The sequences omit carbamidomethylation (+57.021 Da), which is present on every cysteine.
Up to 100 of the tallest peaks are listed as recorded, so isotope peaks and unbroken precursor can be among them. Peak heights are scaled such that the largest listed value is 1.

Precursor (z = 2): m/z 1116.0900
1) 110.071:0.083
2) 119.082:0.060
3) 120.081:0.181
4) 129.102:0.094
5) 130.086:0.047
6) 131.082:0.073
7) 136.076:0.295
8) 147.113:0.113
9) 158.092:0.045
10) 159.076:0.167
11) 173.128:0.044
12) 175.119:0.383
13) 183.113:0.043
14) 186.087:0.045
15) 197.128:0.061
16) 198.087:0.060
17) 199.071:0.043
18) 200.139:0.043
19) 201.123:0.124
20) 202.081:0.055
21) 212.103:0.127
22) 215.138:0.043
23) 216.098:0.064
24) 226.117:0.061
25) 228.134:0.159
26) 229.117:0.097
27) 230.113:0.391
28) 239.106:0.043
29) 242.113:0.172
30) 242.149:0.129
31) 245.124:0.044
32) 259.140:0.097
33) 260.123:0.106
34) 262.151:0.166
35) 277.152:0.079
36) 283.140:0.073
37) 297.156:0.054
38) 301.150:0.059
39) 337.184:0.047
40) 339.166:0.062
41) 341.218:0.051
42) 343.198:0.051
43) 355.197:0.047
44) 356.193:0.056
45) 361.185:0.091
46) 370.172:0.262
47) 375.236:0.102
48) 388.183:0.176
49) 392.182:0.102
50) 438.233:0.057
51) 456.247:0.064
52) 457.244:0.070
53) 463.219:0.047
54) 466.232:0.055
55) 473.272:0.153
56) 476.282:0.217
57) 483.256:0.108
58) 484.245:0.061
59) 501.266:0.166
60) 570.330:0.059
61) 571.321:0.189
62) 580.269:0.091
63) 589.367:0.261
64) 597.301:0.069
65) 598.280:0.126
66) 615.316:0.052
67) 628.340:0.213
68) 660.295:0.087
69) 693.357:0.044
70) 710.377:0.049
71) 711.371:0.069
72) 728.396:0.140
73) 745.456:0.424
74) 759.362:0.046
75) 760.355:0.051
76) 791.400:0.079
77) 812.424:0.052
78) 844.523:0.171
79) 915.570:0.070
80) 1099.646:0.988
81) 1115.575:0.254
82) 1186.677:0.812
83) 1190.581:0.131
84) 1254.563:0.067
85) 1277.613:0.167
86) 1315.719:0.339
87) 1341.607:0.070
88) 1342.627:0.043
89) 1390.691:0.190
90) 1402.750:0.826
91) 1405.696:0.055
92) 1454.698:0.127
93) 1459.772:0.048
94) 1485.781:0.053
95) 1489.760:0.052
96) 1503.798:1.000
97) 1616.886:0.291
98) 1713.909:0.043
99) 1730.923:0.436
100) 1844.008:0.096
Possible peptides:
1. SATQLNLTSESPSAVGVLTLSR [very likely, 90%]
Mods: none
Formula: C94H163N27O35
Precursor error: -6.7 ppm
Backbone bonds with an ion: 17 of 21
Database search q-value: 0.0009
Order not fixed by the main ion series: S1-A2, P12-A14, G16-V17
Peak labels:
131.082 → a2
158.092 → y1-NH3
159.076 → b2
173.128 → int. LS-CO
175.119 → y1
183.113 → int. LS-H2O
197.128 → int. LT-H2O
200.139 → int. LN-CO
201.123 → int. LS
212.103 → int. TQ-H2O
215.138 → int. LT
228.134 → int. LN
230.113 → int. TQ
242.113 → b3-H2O
242.149 → int. QL
245.124 → y2-NH3
260.123 → b3
262.151 → y2
283.140 → int. ATQ-H2O
301.150 → int. ATQ
341.218 → int. LNL
343.198 → int. TQL
355.197 → int. PSAV
356.193 → int. QLN
370.172 → b4-H2O
375.236 → y3
388.183 → b4
473.272 → a5
476.282 → y4
483.256 → b5-H2O
501.266 → b5
589.367 → y5
597.301 → b6-H2O
598.280 → b6-NH3
710.377 → b7-H2O
711.371 → b7-NH3
728.396 → b7
745.456 → y7
844.523 → y8
1099.646 → y11
1186.677 → y12
1315.719 → y13
1402.750 → y14
1485.781 → y15-H2O
1503.798 → y15
1616.886 → y16
1713.909 → y17-NH3
1730.923 → y17
1844.008 → y18

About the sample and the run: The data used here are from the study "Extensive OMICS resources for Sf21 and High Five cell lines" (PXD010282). The study covers Spodoptera frugiperda and Trichoplusia ni. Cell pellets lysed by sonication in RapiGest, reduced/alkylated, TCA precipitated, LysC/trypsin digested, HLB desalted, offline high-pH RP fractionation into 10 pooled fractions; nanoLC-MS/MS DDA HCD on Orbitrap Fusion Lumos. Experimental condition: strain: Sf21; material: cells; extract: tryptic peptides, high pH reversed-phase prefractionated; method: MaxQuant Andromeda peak list, HCD FTMS. Protein cleavage by trypsin. Fragments with a clear isotope pattern were recalculated as singly charged ions.